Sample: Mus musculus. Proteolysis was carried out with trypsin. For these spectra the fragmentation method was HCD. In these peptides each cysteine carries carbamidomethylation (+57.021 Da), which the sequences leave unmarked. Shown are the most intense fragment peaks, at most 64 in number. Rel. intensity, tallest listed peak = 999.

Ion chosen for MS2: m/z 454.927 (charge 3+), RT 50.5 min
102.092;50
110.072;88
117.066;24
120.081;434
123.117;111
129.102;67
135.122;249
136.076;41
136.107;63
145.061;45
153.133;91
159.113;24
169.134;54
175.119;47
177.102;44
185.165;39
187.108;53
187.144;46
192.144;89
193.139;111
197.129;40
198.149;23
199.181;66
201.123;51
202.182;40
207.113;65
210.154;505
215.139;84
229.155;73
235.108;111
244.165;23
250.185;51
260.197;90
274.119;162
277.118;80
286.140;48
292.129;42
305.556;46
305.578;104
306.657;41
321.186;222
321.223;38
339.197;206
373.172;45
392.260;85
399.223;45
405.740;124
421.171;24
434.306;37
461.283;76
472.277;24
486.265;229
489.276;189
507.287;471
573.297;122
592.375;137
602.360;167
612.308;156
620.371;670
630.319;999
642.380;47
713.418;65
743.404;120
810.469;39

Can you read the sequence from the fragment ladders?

The precursor, m/z 454.927 with charge state 3+, has neutral mass 1361.759 Da.

From the C-terminus, the y series, with water plus one proton (19.018) as its origin:
y1 153.133: +134.115 = K(+6.02)
y2 210.154: +57.021 = G
y3 339.197: +129.043 = E
y4 486.265: +147.068 = F
y5 573.297: +87.032 = S
y6 630.319: +57.022 = G
y7 743.404: +113.085 = L/I
Between the last y ion and the whole peptide (MH+): 619.36 = a gap, not read here

b fragments, read from the N-terminus, starting with one proton (1.007):
b? 321.223: +320.216 = a gap, not read here
b? 392.260: +71.037 = A
b? 507.287: +115.027 = D
b? 620.371: +113.084 = L/I

Combined: {320.216}ADLLGSFEGK[+6.0201]. These steps give only the mass of each gap. L is written for L/I.

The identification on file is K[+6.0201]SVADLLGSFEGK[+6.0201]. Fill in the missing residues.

320.216 = K[+6.0201]SV (calculated 320.216)
Whole peptide: calculated 1361.759 Da, measured 1361.759.

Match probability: 99%
Explained peaks:
630.319: y6
620.371: b6
210.154: y2
507.287: b5
120.081: F immonium
135.122: y1-H2O
486.265: y4
321.186: y3-H2O
339.197: y3
489.276: b5-H2O
602.360: b6-H2O
274.119: internal-GSF-H2O
612.308: y6-H2O
592.375: a6
573.297: y5
743.404: y7
235.108: internal-SF
153.133: y1
192.144: y2-H2O
392.260: b4
277.118: internal-FE
207.113: internal-SF-CO
136.107: y1-NH3
187.108: internal-SV
286.140: internal-VAD
373.172: internal-SVAD
145.061: internal-GS
399.223: internal-VADL
292.129: internal-GSF
306.657: y6-H2O^2+
321.223: b3
159.113: internal-SV-CO
421.171: internal-GSFE
117.066: internal-GS-CO